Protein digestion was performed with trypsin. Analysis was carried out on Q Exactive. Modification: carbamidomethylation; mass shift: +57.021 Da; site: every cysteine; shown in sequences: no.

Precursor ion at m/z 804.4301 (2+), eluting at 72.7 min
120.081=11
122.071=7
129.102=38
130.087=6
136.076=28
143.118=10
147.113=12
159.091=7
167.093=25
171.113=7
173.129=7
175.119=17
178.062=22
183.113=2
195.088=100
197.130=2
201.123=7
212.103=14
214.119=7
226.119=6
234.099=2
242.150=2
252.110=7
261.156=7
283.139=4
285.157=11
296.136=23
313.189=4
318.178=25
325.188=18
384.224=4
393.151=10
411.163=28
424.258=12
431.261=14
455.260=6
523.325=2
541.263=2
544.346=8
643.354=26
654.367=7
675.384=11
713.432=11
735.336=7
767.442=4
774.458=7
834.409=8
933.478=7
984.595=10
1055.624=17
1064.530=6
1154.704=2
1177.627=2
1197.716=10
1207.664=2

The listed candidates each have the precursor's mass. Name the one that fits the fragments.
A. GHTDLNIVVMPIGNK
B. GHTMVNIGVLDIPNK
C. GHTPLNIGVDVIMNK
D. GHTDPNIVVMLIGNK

Pick D, GHTDPNIVVMLIGNK.

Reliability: near certain
Fragment matches:
147.113,y1
261.156,y2
318.178,y3
431.261,y4
544.346,y5
675.384,y6
774.458,y7
1197.716,y11
195.088,b2
296.136,b3
411.163,b4
735.336,b7
834.409,b8
933.478,b9
1064.530,b10
129.102,y1-H2O
130.087,y1-NH3
393.151,b4-H2O
167.093,a2
143.118,internal-IG-CO
171.113,internal-IG
212.103,internal-PN
285.157,internal-IGN
325.188,internal-PNI
424.258,internal-PNIV
523.325,internal-PNIVV
654.367,internal-PNIVVM